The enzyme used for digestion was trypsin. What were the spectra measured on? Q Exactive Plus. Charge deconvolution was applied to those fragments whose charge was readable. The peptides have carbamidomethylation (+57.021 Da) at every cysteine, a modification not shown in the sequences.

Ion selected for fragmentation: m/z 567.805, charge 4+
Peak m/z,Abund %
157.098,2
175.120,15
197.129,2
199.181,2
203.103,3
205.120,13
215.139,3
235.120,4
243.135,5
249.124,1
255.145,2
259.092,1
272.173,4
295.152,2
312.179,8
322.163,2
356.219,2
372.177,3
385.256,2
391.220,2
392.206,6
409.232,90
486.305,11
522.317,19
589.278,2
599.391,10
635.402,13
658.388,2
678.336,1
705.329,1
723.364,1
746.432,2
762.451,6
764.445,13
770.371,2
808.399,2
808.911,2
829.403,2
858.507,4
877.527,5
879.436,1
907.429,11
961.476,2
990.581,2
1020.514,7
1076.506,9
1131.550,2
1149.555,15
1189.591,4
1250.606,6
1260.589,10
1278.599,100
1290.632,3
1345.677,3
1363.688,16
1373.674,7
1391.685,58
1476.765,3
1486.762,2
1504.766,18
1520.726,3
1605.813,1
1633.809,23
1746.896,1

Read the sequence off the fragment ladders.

The precursor sits at m/z 567.805 with charge 4+, so the neutral mass is 2267.191 Da.

y series, read from the C-terminus, starting from water plus a proton (19.018):
y1 175.120: +156.102 = R
y2 312.179: +137.059 = H
y3 409.232: +97.053 = P
y4 522.317: +113.085 = L/I
y5 635.402: +113.085 = L/I
y6 764.445: +129.043 = E
y7 877.527: +113.082 = L/I
Taking the last y ion from MH+ leaves 1390.67 = a gap (residues unknown)

Here is the b series, read from the N-terminus and starting from a proton (1.007):
b2 203.103: +202.096 = a gap (could be A + M, or T + T, in either order)
b? 770.371: +567.268 = a gap (residues unknown)
b? 907.429: +137.058 = H
b? 1020.514: +113.085 = L/I
b? 1149.555: +129.041 = E
b? 1278.599: +129.044 = E
b? 1391.685: +113.086 = L/I
b? 1504.766: +113.081 = L/I
b? 1633.809: +129.043 = E
b? 1746.896: +113.087 = L/I

Sequence with mass gaps: [202.096][567.268]HLEELLELLPHR. L = Leu or Ile.

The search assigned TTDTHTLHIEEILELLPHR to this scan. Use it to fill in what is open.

202.096 Da is TT, whose residues add up to 202.095.
567.268 Da is DTHTL, whose residues add up to 567.265.
The whole peptide comes to 2267.191 Da, against 2267.191 measured.

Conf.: 99%
Interpreted peaks: 175.120 y1; 197.129 internal TL-H2O; 203.103 b2; 205.120 y3^2; 215.139 internal TL; 235.120 internal PH; 243.135 internal IE; 259.092 internal EE; 295.152 y2-NH3; 312.179 y2; 356.219 internal EIL; 372.177 internal IEE; 391.220 y3-H2O; 392.206 y3-NH3; 409.232 y3; 522.317 y4; 635.402 y5; 746.432 y6-H2O; 764.445 y6; 770.371 b7; 808.399 b14-H2O^2; 877.527 y7; 879.436 a8; 907.429 b8; 1020.514 b9; 1131.550 b10-H2O; 1149.555 b10; 1250.606 a11; 1260.589 b11-H2O; 1278.599 b11; 1363.688 a12; 1373.674 b12-H2O; 1391.685 b12; 1476.765 a13; 1486.762 b13-H2O; 1504.766 b13; 1605.813 a14; 1633.809 b14; 1746.896 b15